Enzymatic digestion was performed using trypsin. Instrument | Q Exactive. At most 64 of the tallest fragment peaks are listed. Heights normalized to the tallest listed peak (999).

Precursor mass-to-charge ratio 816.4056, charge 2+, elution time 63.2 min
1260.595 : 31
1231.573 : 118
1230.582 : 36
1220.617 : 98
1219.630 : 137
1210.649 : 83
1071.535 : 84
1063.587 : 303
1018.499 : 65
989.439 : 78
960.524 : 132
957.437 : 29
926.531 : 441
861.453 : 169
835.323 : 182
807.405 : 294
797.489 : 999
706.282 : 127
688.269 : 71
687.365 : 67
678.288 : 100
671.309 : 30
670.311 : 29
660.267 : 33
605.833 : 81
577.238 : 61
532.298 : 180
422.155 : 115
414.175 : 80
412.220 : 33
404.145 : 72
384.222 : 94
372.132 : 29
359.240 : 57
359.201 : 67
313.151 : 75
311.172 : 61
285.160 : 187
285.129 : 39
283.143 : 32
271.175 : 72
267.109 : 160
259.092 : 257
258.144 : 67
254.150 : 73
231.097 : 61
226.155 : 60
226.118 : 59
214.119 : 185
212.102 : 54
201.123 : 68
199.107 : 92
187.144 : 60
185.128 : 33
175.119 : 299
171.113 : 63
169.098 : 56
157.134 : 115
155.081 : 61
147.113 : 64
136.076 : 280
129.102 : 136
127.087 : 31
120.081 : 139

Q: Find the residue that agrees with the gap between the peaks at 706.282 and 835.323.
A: The distance between the peaks is 129.041, which fits the residue mass of glutamate (E), 129.043.

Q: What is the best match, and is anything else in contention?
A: EEYFHEPELVAIR
Chance of being right: 99%

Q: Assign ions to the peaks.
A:
797.489: y7
926.531: y8
1063.587: y9
175.119: y1
807.405: precursor-H2O(2+)
136.076: immonium Y
259.092: b2
835.323: b6
532.298: y9(2+)
267.109: int. HE
120.081: immonium F
706.282: b5
157.134: int. AI-CO
422.155: b3
678.288: a5
1210.649: y10
605.833: y10(2+)
414.175: int. FHE
404.145: b3-H2O
271.175: y2-NH3
688.269: b5-H2O
687.365: y11(2+)
171.113: int. VA
231.097: a2
577.238: int. EYFH
359.240: y3
185.128: int. AI

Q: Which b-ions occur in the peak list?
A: b2, b3, b5 and b6.

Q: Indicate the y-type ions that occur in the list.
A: y1, y3, y7, y8, y9, y10 and y11.